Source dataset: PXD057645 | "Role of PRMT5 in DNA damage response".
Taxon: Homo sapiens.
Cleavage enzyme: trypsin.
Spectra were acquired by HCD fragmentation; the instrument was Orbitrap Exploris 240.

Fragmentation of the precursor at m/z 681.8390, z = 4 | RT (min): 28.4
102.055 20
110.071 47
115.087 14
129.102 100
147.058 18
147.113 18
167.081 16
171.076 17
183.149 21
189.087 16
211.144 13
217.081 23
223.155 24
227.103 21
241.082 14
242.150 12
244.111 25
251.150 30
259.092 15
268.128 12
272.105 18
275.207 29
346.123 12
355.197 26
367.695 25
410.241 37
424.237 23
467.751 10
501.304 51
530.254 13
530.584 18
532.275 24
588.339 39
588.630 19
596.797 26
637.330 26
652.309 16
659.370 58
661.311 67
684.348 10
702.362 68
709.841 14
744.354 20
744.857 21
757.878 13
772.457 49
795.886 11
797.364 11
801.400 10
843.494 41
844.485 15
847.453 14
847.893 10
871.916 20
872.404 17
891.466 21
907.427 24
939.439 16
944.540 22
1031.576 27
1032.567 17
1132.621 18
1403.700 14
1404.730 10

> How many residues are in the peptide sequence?
It contains 24 residues.

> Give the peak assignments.
147.113 y(1); 275.207 y(2); 501.304 y(4); 588.339 y(5); 659.370 y(6); 772.457 y(7); 843.494 y(8); 944.540 y(9); 1031.576 y(10); 1132.621 y(11); 702.362 y(13) 2+; 939.439 y(17) 2+; 251.150 b(2); 637.330 b(5); 367.695 b(6) 2+; 424.237 b(7) 2+; 467.751 b(8) 2+; 532.275 b(9) 2+; 596.797 b(10) 2+; 661.311 b(11) 2+; 709.841 b(12) 2+; 129.102 y(1)-H2O; 242.150 y(4)-H2O 2+; 757.878 y(14)-H2O 2+; 652.309 b(11)-H2O 2+; 223.155 a(2); 171.076 internal-TS-H2O; 183.149 internal-PL-CO; 189.087 internal-TS; 211.144 internal-PL; 217.081 internal-SE; 227.103 internal-EP; 241.082 internal-EE-H2O; 244.111 internal-PC[+71.0371]-CO; 259.092 internal-EE; 272.105 internal-PC[+71.0371]; 346.123 internal-SEE; 355.197 internal-PEK; 102.055 E immonium; 110.071 H immonium

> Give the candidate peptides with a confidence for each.
HIKEEPLSEEEPC[+71.0371]TSTAIASPEKK
Assignment confidence: 90%

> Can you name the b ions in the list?
b2, b5, b6, b7, b8, b9, b10, b11 and b12.

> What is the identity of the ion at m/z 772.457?
The annotation at m/z 772.457 is y(7), which stands for the last 7 residues (IASPEKK), charge 1+.

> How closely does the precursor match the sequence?
The mass error is -2.0 ppm, as the calculated m/z is 681.8404.

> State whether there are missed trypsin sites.
n = 2; after K3 and K23.